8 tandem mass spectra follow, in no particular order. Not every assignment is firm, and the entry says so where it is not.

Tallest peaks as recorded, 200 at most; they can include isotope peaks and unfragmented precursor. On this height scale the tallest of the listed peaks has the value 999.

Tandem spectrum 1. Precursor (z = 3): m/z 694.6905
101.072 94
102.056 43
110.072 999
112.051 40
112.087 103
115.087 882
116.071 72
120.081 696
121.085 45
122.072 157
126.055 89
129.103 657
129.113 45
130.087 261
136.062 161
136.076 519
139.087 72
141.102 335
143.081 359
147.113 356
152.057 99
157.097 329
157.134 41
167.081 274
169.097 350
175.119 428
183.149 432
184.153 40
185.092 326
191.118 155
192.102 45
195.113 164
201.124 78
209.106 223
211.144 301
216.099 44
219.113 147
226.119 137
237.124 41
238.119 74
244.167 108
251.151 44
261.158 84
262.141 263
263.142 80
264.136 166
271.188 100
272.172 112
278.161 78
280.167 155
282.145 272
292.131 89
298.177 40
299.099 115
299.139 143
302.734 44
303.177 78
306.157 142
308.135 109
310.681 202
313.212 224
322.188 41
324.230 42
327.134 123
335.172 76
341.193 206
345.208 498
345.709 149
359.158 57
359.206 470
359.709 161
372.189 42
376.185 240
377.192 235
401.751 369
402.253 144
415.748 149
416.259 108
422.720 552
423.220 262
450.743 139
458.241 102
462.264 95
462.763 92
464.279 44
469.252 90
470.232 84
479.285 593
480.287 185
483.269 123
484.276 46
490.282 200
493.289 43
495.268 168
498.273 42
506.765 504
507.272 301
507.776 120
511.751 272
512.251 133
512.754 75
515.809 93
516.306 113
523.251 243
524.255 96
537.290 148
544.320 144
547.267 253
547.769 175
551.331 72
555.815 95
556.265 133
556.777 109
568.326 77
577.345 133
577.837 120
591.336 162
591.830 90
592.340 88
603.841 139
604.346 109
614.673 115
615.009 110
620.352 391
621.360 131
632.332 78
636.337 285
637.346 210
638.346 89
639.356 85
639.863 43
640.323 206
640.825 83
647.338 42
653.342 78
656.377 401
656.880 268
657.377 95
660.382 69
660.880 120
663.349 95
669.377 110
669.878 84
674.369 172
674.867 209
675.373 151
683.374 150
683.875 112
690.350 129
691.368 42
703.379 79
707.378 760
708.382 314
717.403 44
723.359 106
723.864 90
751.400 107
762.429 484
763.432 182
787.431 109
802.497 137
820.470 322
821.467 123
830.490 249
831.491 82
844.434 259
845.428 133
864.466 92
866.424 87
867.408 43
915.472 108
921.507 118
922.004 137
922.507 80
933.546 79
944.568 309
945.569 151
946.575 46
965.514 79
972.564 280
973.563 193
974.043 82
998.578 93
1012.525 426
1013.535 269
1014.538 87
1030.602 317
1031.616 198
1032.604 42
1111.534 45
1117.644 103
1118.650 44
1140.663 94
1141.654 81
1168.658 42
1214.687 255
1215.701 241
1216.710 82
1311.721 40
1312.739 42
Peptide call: AAPSRPLS(ph)PLPAHALFNDK [99%]
Calculated mass: 2081.0459 Da
Mass error: +1.8 ppm
Backbone bonds with an ion: 11 of 18
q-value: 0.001
Labelled peaks:
147.113 y1
262.141 y2
376.185 y3
523.251 y4
636.337 y5
707.378 y6
844.434 y7
422.720 y7++
915.472 y8
458.241 y8++
1012.525 y9
506.765 y9++
647.338 y17+++
143.081 b2
483.269 b5
129.103 y1-H2O
130.087 y1-NH3
359.158 y3-NH3
690.350 y6-NH3
921.507 y17-H3PO4++
762.429 b8-H3PO4
470.232 b9-H2O++
972.564 b10-H3PO4
1140.663 b12-H3PO4
115.087 a2
306.157 int. PAH
322.188 int. HAL
341.193 int. PSR
377.192 int. PAHA
490.282 int. PAHAL
551.331 int. PSRPL
637.346 int. PAHALF
110.072 immonium H
112.087 immonium R-NH3
120.081 immonium F
129.113 immonium R
121.085 immonium F 13C
263.142 y2 13C
423.220 y7++ 13C
484.276 b5 13C
524.255 y4 13C
638.346 int. PAHALF 13C
708.382 y6 13C
763.432 b8-H3PO4 13C
922.004 y17-H3PO4++ 13C
922.507 y17-H3PO4++ 13C2
973.563 b10-H3PO4 13C
1013.535 y9 13C
1014.538 y9 13C2

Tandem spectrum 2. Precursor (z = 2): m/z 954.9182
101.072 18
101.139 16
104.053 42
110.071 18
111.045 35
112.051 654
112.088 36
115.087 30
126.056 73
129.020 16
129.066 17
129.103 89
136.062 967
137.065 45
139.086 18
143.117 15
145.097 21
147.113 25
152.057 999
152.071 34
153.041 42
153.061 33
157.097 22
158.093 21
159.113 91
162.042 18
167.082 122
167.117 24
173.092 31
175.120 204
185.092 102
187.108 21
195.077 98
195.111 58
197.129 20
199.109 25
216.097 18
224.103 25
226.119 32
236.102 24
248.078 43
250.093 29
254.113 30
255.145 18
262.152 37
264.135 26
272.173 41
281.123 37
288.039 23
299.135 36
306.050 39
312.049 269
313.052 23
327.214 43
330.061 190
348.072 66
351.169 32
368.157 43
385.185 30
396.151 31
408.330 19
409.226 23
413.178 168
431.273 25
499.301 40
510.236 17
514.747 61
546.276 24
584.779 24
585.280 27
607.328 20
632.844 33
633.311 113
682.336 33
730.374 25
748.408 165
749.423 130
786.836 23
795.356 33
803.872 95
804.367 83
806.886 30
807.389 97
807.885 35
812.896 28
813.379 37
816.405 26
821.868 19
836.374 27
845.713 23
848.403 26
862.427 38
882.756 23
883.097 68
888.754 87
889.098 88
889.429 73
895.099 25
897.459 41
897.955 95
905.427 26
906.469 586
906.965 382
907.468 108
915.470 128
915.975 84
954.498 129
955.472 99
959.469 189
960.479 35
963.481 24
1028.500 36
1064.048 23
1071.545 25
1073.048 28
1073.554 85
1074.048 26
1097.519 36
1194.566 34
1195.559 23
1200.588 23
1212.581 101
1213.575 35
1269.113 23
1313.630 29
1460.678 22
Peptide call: SVPSNNPSS(ph)PTQSHFSR [65%] or SVPSNNPS(ph)SPTQSHFSR [5%] or something else [30%]
Labelled peaks for the leading candidate:
175.120 y1
262.152 y2
409.226 y3
546.276 y4
633.311 y5
862.427 y7
959.469 y8
187.108 b2
158.093 y1-NH3
1028.500 y9-H3PO4
514.747 y9-H3PO4++
1212.581 y11-H3PO4
159.113 a2
101.072 immonium Q
110.071 immonium H
112.088 immonium R-NH3
960.479 y8 13C
1213.575 y11-H3PO4 13C

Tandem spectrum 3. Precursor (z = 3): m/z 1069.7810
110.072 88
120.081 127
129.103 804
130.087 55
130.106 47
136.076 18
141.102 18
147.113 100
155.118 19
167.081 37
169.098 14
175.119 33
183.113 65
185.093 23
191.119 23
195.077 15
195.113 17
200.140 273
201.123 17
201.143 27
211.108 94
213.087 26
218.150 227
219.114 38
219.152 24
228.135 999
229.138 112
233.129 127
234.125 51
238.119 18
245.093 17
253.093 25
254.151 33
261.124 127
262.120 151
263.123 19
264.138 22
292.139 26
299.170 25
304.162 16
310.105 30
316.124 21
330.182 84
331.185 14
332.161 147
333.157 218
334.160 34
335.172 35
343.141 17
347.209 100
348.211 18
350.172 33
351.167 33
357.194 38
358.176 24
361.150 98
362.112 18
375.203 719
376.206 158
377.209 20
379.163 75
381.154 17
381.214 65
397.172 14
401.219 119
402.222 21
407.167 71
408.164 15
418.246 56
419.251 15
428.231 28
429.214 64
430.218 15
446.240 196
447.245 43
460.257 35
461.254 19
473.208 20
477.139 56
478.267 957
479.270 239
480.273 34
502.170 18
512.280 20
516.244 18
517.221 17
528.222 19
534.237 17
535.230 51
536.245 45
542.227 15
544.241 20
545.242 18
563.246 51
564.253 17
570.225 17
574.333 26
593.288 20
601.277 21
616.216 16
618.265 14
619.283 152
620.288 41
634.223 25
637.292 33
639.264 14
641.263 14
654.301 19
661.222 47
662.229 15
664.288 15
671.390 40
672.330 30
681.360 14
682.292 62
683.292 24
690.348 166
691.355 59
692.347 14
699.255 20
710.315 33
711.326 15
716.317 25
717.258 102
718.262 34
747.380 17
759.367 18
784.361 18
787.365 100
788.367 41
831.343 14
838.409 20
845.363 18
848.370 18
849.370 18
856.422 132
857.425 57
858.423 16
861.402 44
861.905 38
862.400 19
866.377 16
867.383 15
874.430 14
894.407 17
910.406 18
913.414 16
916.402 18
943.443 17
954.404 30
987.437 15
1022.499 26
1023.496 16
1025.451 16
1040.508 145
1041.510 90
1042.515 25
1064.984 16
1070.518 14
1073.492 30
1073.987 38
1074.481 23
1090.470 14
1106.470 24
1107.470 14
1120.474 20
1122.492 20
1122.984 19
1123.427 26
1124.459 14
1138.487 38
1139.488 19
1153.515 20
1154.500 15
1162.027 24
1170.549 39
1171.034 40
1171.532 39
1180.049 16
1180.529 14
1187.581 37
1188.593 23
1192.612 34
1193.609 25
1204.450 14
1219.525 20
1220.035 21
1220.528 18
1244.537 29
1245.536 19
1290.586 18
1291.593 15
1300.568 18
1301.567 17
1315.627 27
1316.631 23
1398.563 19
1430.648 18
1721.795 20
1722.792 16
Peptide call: INFAKPPS(ph)ASNT(ph)PGHDGAFPSPS(ph)PDPYAK [60%] or INFAKPPSAS(ph)NT(ph)PGHDGAFPSPS(ph)PDPYAK [30%] or INFAKPPS(ph)AS(ph)NTPGHDGAFPSPS(ph)PDPYAK [10%]
Labelled peaks for the leading candidate:
147.113 y1
218.150 y2
381.214 y3
478.267 y4
593.288 y5
690.348 y6
954.404 y8
1138.487 y10
228.135 b2
375.203 b3
446.240 b4
574.333 b5
671.390 b6
129.103 y1-H2O
130.087 y1-NH3
201.123 y2-NH3
460.257 y4-H2O
672.330 y6-H2O
759.367 y7-H3PO4
856.422 y8-H3PO4
1040.508 y10-H3PO4
1120.474 y10-H2O
1187.581 y11-H3PO4
1315.627 y13-H3PO4
1430.648 y14-H3PO4
784.361 y15-H3PO4++
1721.795 y17-H3PO4
861.402 y17-H3PO4++
211.108 b2-NH3
357.194 b3-H2O
358.176 b3-NH3
428.231 b4-H2O
429.214 b4-NH3
1290.586 b12-H3PO4
831.343 b15-H2O++
200.140 a2
347.209 a3
418.246 a4
167.081 int. PS-H2O
185.093 int. PS
191.119 int. FA-CO
195.113 int. PP
213.087 int. PD
219.114 int. FA
233.129 int. PY-CO
234.125 int. NF-CO
253.093 int. HD
261.124 int. PY
262.120 int. NF
292.139 int. PGH
332.161 int. FPS
333.157 int. NFA
362.112 int. PPS(ph)
381.154 int. HDGA
407.167 int. PGHD
461.254 int. NFAK
477.139 int. PS(ph)PD
535.230 int. PGHDGA
544.241 int. PDPYA
634.223 int. PPS(ph)ASN
661.222 int. PSPS(ph)PD
110.072 immonium H
120.081 immonium F
136.076 immonium Y
130.106 y1-H2O 13C
201.143 a2 13C
219.152 y2 13C
229.138 b2 13C
263.123 int. NF 13C
334.160 int. NFA 13C
348.211 a3 13C
376.206 b3 13C
377.209 b3 13C2
419.251 a4 13C
430.218 b4-NH3 13C
447.245 b4 13C
479.270 y4 13C
480.273 y4 13C2
662.229 int. PSPS(ph)PD 13C
691.355 y6 13C
857.425 y8-H3PO4 13C
858.423 y8-H3PO4 13C2
861.905 y17-H3PO4++ 13C
862.400 y17-H3PO4++ 13C2
1041.510 y10-H3PO4 13C
1042.515 y10-H3PO4 13C2
1139.488 y10 13C
1188.593 y11-H3PO4 13C
1291.593 b12-H3PO4 13C
1316.631 y13-H3PO4 13C
1722.792 y17-H3PO4 13C

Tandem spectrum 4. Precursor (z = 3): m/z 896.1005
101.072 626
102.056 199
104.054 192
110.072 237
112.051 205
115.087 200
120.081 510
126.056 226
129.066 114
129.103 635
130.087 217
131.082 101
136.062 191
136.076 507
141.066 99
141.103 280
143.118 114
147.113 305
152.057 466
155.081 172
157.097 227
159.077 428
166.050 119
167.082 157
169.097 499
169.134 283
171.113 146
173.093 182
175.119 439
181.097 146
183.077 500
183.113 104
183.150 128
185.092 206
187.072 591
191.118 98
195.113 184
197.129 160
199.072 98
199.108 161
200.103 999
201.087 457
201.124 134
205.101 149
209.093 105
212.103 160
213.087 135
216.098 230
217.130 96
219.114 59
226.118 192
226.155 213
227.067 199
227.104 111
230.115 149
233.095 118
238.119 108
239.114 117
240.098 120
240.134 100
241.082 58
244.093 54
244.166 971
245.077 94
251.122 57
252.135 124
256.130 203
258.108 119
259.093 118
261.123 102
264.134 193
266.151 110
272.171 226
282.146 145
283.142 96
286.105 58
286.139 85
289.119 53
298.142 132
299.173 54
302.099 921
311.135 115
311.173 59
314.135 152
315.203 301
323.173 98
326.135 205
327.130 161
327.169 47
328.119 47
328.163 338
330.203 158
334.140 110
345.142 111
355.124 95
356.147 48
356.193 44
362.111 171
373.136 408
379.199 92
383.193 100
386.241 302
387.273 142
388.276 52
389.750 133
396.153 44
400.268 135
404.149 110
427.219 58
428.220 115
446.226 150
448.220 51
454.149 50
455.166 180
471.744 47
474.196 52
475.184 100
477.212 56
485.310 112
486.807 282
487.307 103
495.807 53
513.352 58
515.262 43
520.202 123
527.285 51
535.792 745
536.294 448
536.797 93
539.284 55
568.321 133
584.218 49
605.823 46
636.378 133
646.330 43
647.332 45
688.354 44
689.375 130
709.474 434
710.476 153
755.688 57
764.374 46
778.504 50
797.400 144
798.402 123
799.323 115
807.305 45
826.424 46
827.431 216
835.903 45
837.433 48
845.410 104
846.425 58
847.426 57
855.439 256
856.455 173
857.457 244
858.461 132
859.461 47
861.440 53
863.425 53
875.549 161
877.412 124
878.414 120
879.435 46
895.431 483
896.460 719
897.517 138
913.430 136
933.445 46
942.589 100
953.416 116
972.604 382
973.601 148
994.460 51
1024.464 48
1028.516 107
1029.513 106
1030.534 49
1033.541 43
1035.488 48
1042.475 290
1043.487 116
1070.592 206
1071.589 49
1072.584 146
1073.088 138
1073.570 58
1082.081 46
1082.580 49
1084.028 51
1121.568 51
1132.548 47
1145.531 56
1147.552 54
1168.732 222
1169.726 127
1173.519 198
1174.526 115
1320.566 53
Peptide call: AQQPPPSSSQT(ph)VMPVPPS(ph)PVIRPK isolated at M+1 [35%] or AQQPPPS(ph)SSQTVMPVPPS(ph)PVIRPK isolated at M+1 [25%] or AQQPPPSSS(ph)QTVMPVPPS(ph)PVIRPK isolated at M+1 [15%] or AQQPPPSS(ph)SQTVMPVPPS(ph)PVIRPK isolated at M+1 [15%]
Labelled peaks for the leading candidate:
147.113 y1
244.166 y2
400.268 y3
513.352 y4
709.474 y6
535.792 y9++
200.103 b2
328.163 b3
129.103 y1-H2O
130.087 y1-NH3
226.155 y2-H2O
389.750 y7-H3PO4++
875.549 y8-H3PO4
972.604 y9-H3PO4
486.807 y9-H3PO4++
527.285 y9-NH3++
1168.732 y11-H3PO4
1033.541 y19-H3PO4++
183.077 b2-NH3
311.135 b3-NH3
264.134 int. PPS-H2O
282.146 int. PPS
323.173 int. QPP
362.111 int. PPS(ph)
379.199 int. PPPS
477.212 int. S(ph)PVI
101.072 immonium Q
104.054 immonium M
487.307 y9-H3PO4++ 13C
536.294 y9++ 13C
536.797 y9++ 13C2
710.476 y6 13C
973.601 y9-H3PO4 13C
1169.726 y11-H3PO4 13C

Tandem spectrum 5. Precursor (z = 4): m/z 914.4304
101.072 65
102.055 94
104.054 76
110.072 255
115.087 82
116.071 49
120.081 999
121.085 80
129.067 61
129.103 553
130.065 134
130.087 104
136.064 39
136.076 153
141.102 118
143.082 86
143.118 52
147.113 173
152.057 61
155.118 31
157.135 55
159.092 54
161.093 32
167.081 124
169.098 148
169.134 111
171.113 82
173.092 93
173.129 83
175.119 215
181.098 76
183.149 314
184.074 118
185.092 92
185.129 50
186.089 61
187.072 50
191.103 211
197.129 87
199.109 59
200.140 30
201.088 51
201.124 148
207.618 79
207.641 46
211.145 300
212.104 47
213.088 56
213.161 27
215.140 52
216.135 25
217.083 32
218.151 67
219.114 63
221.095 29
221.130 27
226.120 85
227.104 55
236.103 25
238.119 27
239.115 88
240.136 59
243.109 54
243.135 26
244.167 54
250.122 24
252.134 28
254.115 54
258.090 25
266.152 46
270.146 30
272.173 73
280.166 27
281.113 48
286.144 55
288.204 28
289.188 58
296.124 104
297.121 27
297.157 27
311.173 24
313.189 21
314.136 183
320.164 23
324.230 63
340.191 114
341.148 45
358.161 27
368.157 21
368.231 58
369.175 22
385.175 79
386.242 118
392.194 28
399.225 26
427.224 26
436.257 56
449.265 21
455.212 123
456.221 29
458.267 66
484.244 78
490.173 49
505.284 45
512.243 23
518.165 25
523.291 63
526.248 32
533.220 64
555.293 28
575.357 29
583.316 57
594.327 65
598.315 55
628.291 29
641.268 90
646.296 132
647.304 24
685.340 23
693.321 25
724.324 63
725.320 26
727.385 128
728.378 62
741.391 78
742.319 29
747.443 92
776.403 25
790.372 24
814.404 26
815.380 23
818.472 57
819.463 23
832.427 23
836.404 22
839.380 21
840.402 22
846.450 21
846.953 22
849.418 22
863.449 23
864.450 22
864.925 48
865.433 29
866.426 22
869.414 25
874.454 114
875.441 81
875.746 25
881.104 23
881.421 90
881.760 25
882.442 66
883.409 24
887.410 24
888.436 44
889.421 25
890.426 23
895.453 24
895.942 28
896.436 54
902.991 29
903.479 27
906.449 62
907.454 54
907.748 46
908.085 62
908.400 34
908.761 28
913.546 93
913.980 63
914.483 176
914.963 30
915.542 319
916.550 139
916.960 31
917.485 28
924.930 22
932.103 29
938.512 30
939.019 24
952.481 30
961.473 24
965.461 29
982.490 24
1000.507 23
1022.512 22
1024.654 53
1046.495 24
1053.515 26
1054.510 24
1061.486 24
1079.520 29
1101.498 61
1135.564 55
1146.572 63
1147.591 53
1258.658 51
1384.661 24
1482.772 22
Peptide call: none found

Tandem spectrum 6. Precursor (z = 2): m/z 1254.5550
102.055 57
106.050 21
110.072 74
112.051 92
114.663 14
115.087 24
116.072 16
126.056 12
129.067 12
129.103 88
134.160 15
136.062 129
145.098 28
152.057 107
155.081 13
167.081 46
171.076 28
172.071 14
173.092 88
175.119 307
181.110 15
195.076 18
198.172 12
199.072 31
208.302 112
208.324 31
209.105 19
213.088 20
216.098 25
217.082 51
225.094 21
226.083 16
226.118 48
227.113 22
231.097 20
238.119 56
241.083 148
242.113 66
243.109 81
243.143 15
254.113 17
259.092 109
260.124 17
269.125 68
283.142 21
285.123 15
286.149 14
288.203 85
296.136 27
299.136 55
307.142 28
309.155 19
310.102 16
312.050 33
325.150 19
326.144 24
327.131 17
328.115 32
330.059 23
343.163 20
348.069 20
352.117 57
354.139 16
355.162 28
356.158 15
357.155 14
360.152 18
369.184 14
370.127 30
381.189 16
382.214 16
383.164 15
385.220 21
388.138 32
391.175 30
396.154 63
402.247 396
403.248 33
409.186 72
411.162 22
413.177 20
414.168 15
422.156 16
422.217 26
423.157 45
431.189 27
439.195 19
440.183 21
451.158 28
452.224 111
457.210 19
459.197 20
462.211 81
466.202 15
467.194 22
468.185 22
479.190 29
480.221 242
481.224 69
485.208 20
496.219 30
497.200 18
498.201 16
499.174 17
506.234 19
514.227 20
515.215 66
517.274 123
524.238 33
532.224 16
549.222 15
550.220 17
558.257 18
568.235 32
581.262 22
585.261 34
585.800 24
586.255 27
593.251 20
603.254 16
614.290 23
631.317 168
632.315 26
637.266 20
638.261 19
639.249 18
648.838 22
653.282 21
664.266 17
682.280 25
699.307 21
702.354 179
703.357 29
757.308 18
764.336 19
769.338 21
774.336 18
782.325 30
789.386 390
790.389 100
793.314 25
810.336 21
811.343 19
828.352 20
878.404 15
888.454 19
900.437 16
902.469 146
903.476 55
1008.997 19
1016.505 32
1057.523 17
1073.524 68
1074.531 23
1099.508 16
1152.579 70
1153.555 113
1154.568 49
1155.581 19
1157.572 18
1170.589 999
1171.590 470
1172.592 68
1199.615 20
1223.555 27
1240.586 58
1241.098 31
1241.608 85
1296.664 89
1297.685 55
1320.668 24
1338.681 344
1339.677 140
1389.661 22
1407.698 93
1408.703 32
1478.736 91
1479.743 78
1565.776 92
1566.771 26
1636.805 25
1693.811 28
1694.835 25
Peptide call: TASTNGANGASAS(ph)PAPGNLSANDNIR [98%]
Calculated mass: 2507.1038 Da
Mass error: -3.3 ppm
Backbone bonds with an ion: 14 of 25
Labelled peaks:
175.119 y1
288.203 y2
402.247 y3
517.274 y4
631.317 y5
702.354 y6
789.386 y7
902.469 y8
1016.505 y9
1170.589 y11
1338.681 y13
173.092 b2
260.124 b3
774.336 b9
385.220 y3-NH3
614.290 y5-NH3
1152.579 y11-H2O
1153.555 y11-NH3
1320.668 y13-H2O
1407.698 y14-H3PO4
1478.736 y15-H3PO4
1565.776 y16-H3PO4
1636.805 y17-H3PO4
155.081 b2-H2O
242.113 b3-H2O
343.163 b4-H2O
514.227 b6-H2O
515.215 b6-NH3
585.261 b7-H2O
699.307 b8-H2O
757.308 b9-NH3
828.352 b10-NH3
145.098 a2
129.067 int. GA
172.071 int. NG
216.098 int. TN
226.118 int. APG
243.109 int. NGA
269.125 int. PGN
357.155 int. NGAN
360.152 int. STNG
403.248 y3 13C
632.315 y5 13C
703.357 y6 13C
790.389 y7 13C
903.476 y8 13C
1154.568 y11-NH3 13C
1155.581 y11-NH3 13C2
1171.590 y11 13C
1172.592 y11 13C2
1339.677 y13 13C
1408.703 y14-H3PO4 13C
1479.743 y15-H3PO4 13C
1566.771 y16-H3PO4 13C

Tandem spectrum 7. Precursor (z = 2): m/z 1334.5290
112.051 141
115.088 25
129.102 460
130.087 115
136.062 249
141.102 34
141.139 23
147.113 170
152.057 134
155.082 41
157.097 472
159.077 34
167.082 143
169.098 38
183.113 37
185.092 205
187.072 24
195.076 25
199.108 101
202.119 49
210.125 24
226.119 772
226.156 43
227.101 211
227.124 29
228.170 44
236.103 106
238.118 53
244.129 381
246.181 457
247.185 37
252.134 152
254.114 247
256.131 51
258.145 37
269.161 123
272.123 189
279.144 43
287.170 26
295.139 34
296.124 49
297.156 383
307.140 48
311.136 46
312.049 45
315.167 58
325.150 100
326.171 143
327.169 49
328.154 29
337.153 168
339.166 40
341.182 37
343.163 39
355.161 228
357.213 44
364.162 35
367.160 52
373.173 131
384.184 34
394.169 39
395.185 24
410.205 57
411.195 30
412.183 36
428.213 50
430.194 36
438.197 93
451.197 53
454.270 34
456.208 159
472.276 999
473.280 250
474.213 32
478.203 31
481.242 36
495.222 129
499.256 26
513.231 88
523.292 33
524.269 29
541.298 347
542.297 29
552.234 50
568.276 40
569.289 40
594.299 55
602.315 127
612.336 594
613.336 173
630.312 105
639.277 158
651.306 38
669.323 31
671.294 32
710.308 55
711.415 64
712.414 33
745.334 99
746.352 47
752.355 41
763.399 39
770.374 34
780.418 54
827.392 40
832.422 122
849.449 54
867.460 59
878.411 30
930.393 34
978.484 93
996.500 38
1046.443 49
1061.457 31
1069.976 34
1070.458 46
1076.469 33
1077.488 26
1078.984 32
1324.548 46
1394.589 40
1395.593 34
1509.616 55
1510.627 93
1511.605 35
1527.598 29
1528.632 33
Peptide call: GVSAPSSTTGVDADDDES(ph)SVAS(ph)PEVK isolated at M+1 [65%] or GVSAPSSTTGVDADDDESS(ph)VAS(ph)PEVK isolated at M+1 [15%] or something else [20%]
Labelled peaks for the leading candidate:
147.113 y1
246.181 y2
472.276 y4
639.277 y5
710.308 y6
157.097 b2
244.129 b3
315.167 b4
499.256 b6
130.087 y1-NH3
228.170 y2-H2O
357.213 y3-H2O
454.270 y4-H2O
541.298 y5-H3PO4
612.336 y6-H3PO4
226.119 b3-H2O
297.156 b4-H2O
481.242 b6-H2O
568.276 b7-H2O
669.323 b8-H2O
770.374 b9-H2O
827.392 b10-H2O
129.102 a2
287.170 a4
141.102 int. AP-CO
159.077 int. SA
167.082 int. PS-H2O
169.098 int. AP
185.092 int. PS
187.072 int. DA
199.108 int. PE-CO
227.101 int. PE
238.118 int. SAP-H2O
254.114 int. PSS-H2O
256.131 int. SAP
258.145 int. VSA
272.123 int. PSS
326.171 int. PEV
343.163 int. SAPS
373.173 int. PSST
227.124 b3-H2O 13C
247.185 y2 13C
473.280 y4 13C
542.297 y5-H3PO4 13C
613.336 y6-H3PO4 13C

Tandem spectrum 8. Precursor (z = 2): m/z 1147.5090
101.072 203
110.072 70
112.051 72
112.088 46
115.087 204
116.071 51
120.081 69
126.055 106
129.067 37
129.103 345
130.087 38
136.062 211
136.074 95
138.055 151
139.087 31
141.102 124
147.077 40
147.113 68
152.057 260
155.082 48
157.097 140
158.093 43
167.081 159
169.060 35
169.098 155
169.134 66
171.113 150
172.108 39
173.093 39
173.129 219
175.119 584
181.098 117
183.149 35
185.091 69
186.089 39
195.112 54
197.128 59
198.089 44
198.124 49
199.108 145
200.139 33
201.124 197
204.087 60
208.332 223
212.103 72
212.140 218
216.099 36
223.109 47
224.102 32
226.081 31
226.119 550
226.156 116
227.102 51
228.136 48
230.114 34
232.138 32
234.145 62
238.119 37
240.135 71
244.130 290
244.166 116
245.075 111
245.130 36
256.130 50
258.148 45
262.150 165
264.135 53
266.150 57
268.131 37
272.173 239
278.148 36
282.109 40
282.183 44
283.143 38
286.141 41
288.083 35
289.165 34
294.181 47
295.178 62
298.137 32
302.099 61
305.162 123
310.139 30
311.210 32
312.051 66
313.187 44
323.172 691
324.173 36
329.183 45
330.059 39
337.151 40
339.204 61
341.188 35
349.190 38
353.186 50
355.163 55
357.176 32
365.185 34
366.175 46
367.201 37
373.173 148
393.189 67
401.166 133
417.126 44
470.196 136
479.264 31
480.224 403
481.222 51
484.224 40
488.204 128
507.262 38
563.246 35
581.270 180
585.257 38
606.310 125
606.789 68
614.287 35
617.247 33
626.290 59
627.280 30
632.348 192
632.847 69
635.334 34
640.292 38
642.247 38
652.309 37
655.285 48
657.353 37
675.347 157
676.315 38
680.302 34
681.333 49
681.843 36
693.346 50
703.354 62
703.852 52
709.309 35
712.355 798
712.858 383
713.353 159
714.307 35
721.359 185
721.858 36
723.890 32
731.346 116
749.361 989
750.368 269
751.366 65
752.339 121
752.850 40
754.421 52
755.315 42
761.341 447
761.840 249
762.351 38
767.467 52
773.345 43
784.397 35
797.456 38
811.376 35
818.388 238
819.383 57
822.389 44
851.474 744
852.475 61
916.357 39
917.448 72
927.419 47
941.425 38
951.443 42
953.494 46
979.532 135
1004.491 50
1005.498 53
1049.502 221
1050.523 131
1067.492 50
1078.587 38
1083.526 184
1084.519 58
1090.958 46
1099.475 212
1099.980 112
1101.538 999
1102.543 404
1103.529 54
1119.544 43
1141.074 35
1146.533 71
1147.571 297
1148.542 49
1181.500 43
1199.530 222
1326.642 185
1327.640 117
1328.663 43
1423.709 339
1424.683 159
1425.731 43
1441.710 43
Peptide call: GVSLGDDEPPQPSVS(ph)PATSMSR [98%]
Calculated mass: 2292.9934 Da
Mass error: +4.4 ppm
Backbone bonds with an ion: 11 of 21
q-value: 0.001
Labelled peaks:
175.119 y1
262.150 y2
393.189 y3
480.224 y4
581.270 y5
652.309 y6
749.361 y7
916.357 y8
761.341 y14++
157.097 b2
244.130 b3
158.093 y1-NH3
731.346 y7-H2O
818.388 y8-H3PO4
917.448 y9-H3PO4
1004.491 y10-H3PO4
1101.538 y11-H3PO4
1181.500 y11-H2O
655.285 y12-H2O++
1326.642 y13-H3PO4
1423.709 y14-H3PO4
712.355 y14-H3PO4++
752.339 y14-H2O++
139.087 b2-H2O
226.119 b3-H2O
339.204 b4-H2O
755.315 b8-H2O
129.103 a2
141.102 int. PA-CO
155.082 int. AT-H2O
167.081 int. PS-H2O
169.098 int. PA
171.113 int. LG
173.093 int. AT
173.129 int. SL-CO
185.091 int. PS
195.112 int. PP
199.108 int. EP-CO
201.124 int. SL
227.102 int. EP
245.075 int. DE
286.141 int. LGD
288.083 int. GDD
323.172 int. PPQ
357.176 int. PATS
373.173 int. SLGD
401.166 int. LGDD
417.126 int. GDDE
101.072 immonium Q
112.088 immonium R-NH3
324.173 int. PPQ 13C
712.858 y14-H3PO4++ 13C
713.353 y14-H3PO4++ 13C2
750.368 y7 13C
751.366 y7 13C2
761.840 y14++ 13C
1005.498 y10-H3PO4 13C
1102.543 y11-H3PO4 13C
1327.640 y13-H3PO4 13C

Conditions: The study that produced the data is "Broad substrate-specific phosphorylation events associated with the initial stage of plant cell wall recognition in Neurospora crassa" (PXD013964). Sampled organism(s): Neurospora crassa. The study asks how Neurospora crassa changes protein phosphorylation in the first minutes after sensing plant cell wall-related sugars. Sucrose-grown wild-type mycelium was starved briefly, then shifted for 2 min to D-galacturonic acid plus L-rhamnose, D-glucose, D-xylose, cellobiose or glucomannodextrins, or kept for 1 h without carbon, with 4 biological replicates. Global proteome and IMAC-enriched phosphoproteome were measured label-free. enzyme=trypsin. Recorded on Q Exactive.